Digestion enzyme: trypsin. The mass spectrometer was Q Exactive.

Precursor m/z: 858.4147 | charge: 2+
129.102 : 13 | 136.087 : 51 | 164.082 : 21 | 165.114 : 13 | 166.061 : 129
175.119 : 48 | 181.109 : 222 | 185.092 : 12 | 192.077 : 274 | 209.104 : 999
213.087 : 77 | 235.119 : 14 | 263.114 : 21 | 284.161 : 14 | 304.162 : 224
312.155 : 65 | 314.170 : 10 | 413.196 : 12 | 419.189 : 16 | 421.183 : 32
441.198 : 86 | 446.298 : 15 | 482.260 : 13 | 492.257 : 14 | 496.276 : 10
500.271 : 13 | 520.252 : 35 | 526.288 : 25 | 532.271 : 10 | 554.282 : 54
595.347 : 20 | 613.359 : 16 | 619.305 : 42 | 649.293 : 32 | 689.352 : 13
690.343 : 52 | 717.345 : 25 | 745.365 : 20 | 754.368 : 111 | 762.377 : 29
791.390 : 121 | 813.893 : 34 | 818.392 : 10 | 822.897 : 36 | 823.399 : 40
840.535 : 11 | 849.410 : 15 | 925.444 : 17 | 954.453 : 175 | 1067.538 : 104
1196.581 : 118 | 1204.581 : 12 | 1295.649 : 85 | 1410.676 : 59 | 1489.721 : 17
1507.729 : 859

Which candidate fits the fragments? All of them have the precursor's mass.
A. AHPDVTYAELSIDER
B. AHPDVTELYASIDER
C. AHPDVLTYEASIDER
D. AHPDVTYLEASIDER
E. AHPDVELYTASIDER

The answer is E, AHPDVELYTASIDER.

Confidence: near certain
Ions assigned:
175.119,y1
181.109,a2
185.092,internal-PD-CO
209.104,b2
213.087,internal-PD
235.119,internal-HP
304.162,y2
312.155,internal-PDV
419.189,y3
421.183,b4
441.198,internal-PDVE
492.257,a5
520.252,b5
532.271,y4
554.282,internal-PDVEL
619.305,y5
649.293,b6
690.343,y6
717.345,internal-PDVELY
745.365,y13-H2O²⁺
754.368,y13²⁺
762.377,b7
791.390,y7
813.893,y14-H2O²⁺
822.897,y14²⁺
823.399,y14²⁺ 13C
849.410,p-H2O²⁺
925.444,b8
954.453,y8
1067.538,y9
1196.581,y10
1295.649,y11
1410.676,y12
1489.721,y13-H2O
1507.729,y13